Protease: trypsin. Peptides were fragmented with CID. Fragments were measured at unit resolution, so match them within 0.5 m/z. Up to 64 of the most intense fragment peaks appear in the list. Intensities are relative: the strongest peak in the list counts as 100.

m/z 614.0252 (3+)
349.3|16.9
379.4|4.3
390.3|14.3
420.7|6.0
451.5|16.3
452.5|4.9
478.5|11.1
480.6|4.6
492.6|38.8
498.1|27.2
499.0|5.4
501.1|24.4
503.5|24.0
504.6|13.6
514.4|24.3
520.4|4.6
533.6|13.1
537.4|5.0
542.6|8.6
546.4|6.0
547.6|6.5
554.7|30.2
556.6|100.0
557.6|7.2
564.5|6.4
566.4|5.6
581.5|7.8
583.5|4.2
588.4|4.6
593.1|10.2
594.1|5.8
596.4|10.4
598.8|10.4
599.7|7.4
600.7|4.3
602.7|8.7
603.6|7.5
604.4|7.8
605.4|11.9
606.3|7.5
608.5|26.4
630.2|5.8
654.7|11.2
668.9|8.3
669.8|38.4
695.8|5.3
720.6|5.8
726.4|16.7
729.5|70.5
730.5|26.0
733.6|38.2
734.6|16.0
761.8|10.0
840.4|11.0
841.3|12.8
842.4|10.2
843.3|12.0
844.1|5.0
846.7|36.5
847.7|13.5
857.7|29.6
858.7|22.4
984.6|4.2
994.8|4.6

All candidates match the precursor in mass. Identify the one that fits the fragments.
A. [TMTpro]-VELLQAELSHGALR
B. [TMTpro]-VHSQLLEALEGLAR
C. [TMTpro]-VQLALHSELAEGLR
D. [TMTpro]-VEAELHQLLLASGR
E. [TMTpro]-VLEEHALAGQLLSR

[TMTpro]-VEAELHQLLLASGR, listed as D.

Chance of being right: 0.99
Peak identities: 390.3 -> y4 | 492.6 -> b6^2 | 498.1 -> y9^2 | 503.5 -> y5 | 533.6 -> b2 | 554.7 -> y10^2 | 556.6 -> b7^2 | 604.4 -> b3 | 608.5 -> prec-H2O^3 | 654.7 -> y12^2 | 669.8 -> b9^2 | 729.5 -> y7 | 730.5 -> y7+i | 733.6 -> b4 | 734.6 -> b4+i | 761.8 -> b11^2 | 846.7 -> b5 | 847.7 -> b5+i | 857.7 -> y8 | 994.8 -> y9